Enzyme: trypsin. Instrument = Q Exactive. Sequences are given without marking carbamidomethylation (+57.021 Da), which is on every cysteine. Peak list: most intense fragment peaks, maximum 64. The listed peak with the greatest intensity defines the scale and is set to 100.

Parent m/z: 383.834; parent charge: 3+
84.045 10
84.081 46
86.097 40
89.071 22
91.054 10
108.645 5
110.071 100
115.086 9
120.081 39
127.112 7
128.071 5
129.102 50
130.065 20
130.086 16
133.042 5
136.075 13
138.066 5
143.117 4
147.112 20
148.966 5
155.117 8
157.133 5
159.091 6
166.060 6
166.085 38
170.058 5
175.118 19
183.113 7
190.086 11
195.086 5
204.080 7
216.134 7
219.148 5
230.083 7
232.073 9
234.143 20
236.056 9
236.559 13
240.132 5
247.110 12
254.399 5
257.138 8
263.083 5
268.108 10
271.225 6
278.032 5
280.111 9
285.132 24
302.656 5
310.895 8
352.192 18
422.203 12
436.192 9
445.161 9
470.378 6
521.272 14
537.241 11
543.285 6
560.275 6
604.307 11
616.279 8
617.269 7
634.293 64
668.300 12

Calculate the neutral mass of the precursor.
1148.480 Da, found by subtracting 1.00728 from the m/z and multiplying the difference by 3.

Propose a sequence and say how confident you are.
ACFHPTCTR
Estimated confidence: 0.99

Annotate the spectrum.
110.071 is imm(H), 120.081 is imm(F), 133.042 is imm(C(cam)), 175.118 is y1, 204.080 is a2, 232.073 is b2, 436.192 is y3, 445.161 is int CFH, 537.241 is y4, 616.279 is y5-H2O, 617.269 is y5-NH3, 634.293 is y5